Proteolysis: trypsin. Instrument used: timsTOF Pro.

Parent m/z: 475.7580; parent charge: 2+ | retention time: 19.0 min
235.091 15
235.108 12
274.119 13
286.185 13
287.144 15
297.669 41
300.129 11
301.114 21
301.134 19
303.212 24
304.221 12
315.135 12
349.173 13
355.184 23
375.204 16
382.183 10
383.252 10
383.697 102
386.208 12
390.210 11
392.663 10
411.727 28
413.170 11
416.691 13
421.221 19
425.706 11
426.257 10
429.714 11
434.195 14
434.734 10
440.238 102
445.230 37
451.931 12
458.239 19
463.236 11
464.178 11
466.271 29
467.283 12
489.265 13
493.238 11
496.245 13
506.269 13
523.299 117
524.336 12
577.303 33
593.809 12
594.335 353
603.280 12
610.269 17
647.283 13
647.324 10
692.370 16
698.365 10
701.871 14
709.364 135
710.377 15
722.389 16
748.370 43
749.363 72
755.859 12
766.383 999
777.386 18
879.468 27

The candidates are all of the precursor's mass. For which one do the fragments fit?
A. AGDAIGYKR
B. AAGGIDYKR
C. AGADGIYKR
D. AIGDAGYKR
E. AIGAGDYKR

Option D, AIGDAGYKR. Totals of matched b and y ions: 7 for A, 4 for B, 6 for C, 11 for D and 8 for E.

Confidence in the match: 0.99
Peak identities: 286.185 y2-NH3+, 297.669 y5++, 301.114 int. GDAG, 303.212 y2+, 355.184 y6++, 383.697 y7++, 440.238 y8++, 466.271 y3+, 506.269 y4-NH3+, 523.299 y4+, 577.303 y5-NH3+, 594.335 y5+, 709.364 y6+, 748.370 y7-H2O+, 749.363 y7-NH3+, 766.383 y7+, 879.468 y8+